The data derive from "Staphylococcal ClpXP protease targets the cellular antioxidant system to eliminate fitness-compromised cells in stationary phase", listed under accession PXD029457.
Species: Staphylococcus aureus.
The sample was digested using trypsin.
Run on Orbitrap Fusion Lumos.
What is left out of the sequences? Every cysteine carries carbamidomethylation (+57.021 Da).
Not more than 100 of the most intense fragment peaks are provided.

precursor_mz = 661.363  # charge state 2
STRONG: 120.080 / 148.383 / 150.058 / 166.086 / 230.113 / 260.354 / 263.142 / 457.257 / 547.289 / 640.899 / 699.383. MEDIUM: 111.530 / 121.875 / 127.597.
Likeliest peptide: TGAGFIVALTGAIM
Assignment confidence: 0.90
Formula: C60H100N14O17S; Bond coverage: 4 of 13; From protein: Formate--tetrahydrofolate ligase (fhs, Q99TD2); Cleavage: one end was not made by the enzyme
Explained peaks: 120.080 -> imm. F, 150.058 -> y1, 230.113 -> b3, 263.142 -> y2, 547.289 -> b6, 699.383 -> b8-H2O